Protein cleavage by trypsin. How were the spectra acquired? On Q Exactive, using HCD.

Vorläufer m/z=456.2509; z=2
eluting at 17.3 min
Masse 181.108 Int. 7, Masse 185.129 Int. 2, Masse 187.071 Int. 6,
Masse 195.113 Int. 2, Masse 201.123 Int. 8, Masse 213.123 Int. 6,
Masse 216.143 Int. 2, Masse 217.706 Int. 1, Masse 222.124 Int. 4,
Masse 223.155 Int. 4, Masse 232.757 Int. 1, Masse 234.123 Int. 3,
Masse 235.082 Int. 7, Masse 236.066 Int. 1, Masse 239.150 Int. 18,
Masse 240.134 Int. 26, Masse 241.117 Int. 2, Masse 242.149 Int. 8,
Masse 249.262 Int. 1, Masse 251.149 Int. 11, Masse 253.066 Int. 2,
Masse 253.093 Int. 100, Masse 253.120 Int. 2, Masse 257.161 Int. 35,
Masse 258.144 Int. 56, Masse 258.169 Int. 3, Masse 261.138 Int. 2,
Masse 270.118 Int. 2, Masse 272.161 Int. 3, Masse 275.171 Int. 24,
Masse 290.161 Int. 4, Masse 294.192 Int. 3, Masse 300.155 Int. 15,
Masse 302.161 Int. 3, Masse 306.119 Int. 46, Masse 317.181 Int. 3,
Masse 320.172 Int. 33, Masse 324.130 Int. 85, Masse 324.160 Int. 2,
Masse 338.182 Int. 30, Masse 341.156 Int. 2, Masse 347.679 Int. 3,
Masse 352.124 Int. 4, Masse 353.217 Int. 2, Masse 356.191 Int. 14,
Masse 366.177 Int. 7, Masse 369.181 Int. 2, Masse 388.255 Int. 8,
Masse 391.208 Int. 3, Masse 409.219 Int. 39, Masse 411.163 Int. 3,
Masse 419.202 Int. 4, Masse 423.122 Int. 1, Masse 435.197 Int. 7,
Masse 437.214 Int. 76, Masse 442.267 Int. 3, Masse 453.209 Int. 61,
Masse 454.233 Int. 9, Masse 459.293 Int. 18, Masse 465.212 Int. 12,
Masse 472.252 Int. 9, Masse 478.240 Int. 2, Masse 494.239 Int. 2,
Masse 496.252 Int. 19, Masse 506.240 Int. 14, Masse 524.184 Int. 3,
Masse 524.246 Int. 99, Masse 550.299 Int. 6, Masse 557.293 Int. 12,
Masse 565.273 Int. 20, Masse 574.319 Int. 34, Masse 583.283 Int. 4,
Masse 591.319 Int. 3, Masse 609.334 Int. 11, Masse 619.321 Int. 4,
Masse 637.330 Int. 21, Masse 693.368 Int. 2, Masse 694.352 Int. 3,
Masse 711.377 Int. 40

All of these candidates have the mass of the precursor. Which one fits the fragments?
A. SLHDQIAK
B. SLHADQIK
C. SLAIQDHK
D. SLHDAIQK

It's D: SLHDAIQK.

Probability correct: 0.99
Peak annotations: 185.129 -> internal AI, 187.071 -> internal DA, 201.123 -> b2+, 223.155 -> internal LH-CO, 242.149 -> internal IQ, 251.149 -> internal LH, 253.093 -> internal HD, 257.161 -> y2-H2O+, 258.144 -> y2-NH3+, 275.171 -> y2+, 300.155 -> internal DAI, 320.172 -> b3-H2O+, 324.130 -> internal HDA, 338.182 -> b3+, 347.679 -> y6-NH3++, 356.191 -> y6++, 366.177 -> internal LHD, 388.255 -> y3+, 435.197 -> b4-H2O+, 437.214 -> internal LHDA, 442.267 -> y4-NH3+, 453.209 -> b4+, 459.293 -> y4+, 496.252 -> a5+, 506.240 -> b5-H2O+, 524.246 -> b5+, 557.293 -> y5-NH3+, 574.319 -> y5+, 609.334 -> a6+, 619.321 -> b6-H2O+, 637.330 -> b6+, 693.368 -> y6-H2O+, 694.352 -> y6-NH3+, 711.377 -> y6+